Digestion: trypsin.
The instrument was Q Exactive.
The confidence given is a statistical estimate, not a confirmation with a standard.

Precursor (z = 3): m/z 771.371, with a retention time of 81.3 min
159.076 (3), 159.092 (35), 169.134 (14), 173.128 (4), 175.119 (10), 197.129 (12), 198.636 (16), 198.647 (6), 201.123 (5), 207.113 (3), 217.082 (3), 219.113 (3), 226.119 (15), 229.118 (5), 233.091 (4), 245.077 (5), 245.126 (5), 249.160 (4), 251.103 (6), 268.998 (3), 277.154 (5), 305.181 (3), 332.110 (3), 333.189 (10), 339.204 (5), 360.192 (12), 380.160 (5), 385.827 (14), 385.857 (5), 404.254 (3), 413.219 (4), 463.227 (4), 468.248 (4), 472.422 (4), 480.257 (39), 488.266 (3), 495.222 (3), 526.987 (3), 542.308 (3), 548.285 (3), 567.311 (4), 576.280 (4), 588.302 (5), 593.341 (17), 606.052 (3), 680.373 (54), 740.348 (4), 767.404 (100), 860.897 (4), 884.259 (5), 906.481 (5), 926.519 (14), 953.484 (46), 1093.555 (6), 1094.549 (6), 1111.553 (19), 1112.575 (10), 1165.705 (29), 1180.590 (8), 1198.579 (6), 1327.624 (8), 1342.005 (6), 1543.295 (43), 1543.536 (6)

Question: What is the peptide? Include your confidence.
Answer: YSFPVYLDESGTWSSIFASR (0.99)

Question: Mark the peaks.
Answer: 159.076 [internal GT]; 159.092 [Imm-W]; 169.134 [internal PV-CO]; 173.128 [internal SI-CO]; 175.119 [y1]; 197.129 [internal PV]; 201.123 [internal SI]; 217.082 [internal ES]; 219.113 [internal FA]; 229.118 [internal LD]; 233.091 [b2-H2O]; 245.077 [internal DE]; 245.126 [y2-NH3]; 249.160 [internal YL-CO]; 251.103 [b2]; 277.154 [internal YL]; 332.110 [internal DES]; 333.189 [y3]; 360.192 [internal PVY]; 380.160 [b3-H2O]; 463.227 [y4-NH3]; 480.257 [y4]; 495.222 [b4]; 576.280 [b5-H2O]; 588.302 [internal PVYLD]; 593.341 [y5]; 680.373 [y6]; 767.404 [y7]; 953.484 [y8]; 1111.553 [y10]; 1198.579 [y11]; 1327.624 [y12]

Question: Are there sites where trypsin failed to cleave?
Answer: No site was missed.

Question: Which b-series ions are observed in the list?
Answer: b2 and b4.

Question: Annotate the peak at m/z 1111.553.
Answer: That's y10 at m/z 1111.553, in other words the last 10 residues (GTWSSIFASR), charge 1+.

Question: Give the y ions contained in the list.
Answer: y1, y3, y4, y5, y6, y7, y8, y10, y11 and y12.